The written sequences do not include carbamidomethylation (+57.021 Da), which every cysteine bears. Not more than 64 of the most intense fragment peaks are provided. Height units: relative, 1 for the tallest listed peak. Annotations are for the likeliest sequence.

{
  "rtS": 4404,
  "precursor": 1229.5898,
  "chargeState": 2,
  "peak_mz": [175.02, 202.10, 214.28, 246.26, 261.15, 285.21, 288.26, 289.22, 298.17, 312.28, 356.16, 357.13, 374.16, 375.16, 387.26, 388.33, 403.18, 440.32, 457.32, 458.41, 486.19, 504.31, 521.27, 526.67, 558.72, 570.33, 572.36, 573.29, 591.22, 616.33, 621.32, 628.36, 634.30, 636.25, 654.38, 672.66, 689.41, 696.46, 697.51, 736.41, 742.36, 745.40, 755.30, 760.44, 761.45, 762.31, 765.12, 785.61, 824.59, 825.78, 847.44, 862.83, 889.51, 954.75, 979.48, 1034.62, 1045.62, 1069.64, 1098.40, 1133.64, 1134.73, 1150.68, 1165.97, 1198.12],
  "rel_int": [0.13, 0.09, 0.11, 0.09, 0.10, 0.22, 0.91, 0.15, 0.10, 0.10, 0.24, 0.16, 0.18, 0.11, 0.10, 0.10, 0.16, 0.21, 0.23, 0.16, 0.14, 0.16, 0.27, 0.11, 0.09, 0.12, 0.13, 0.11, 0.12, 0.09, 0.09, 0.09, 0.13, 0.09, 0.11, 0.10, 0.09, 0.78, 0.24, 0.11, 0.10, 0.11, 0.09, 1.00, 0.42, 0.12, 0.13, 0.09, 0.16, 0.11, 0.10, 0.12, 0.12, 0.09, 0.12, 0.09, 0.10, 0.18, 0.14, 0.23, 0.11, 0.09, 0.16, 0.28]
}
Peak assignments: {"175.02": "y1", "288.26": "y2", "403.18": "y3", "760.44": "y6", "1133.64": "y9", "202.10": "b2", "374.16": "b4", "521.27": "b5", "634.30": "b6", "285.21": "b3-H2O", "356.16": "b4-H2O", "504.31": "b5-NH3", "616.33": "b6-H2O", "761.45": "y6 iso1", "1134.73": "y9 iso1"}
Proposed peptide: NSTAM(+15.99)LTTFNEVNMKPIM(+15.99)DLR (very high)
PTMs: oxidation on M5 and oxidation on M18
Molecular formula: C103H172N28O35S3
Theoretical neutral mass: 2457.1702 Da
Error: -2.1 ppm
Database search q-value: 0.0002
Observed mass: 2457.165 Da
Residues the ladder does not order: N1-S2, T3-A4, T7-V12, N13-K15, P16-M18

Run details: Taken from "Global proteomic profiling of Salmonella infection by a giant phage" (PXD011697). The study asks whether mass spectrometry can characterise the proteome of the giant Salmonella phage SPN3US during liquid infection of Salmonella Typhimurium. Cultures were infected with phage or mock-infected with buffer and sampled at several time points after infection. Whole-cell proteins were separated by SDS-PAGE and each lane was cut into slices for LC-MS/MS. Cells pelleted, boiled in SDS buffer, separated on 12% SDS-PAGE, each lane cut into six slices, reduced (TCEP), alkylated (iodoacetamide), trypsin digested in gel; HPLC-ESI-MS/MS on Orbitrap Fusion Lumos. The sample: organism: Salmonella enterica serovar Typhimurium; material: cells; medium: M9CA medium with glucose. Digestion of the proteins employed trypsin. Measured on Orbitrap Fusion Lumos. Fragment masses are of low resolution, good to about 0.5 m/z.